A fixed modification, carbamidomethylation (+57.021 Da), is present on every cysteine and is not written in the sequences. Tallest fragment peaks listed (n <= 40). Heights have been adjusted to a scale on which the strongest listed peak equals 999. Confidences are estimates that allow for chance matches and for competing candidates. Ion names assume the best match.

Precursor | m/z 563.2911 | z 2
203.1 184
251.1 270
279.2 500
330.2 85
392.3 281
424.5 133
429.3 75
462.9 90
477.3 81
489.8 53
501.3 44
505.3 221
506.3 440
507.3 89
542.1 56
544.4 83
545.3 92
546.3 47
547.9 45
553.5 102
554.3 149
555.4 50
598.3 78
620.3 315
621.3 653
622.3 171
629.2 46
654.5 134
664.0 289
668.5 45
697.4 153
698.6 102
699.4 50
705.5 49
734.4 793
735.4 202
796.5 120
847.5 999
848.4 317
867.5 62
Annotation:
847.5 y7
734.4 y6
621.3 y5
279.2 b2
506.3 y4
848.4 y7 isotope
620.3 b5
392.3 b3
251.1 a2
505.3 b4
735.4 y6 isotope
622.3 y5 isotope
554.3 parent-H2O++
424.5 y7++
507.3 y4 isotope
477.3 a4
489.8 y8++
Putative IDs:
#1 FMILDPAYR (99%)
Chemical formula: C53H80N12O13S
Calculated mass: 1124.5689 Da
Error: -1.1 ppm
Backbone bonds with an ion: 5 of 8
Measured neutral mass: 1124.568 Da
Residues the ladder does not order: P6-R9

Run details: The biological material was derived from Magallana gigas. The sample: material: gill mitochondria; extract: phosphoprotein-enriched mitochondrial proteins. The protease here was trypsin. Low-resolution MS/MS; allow 0.5 m/z on fragment masses.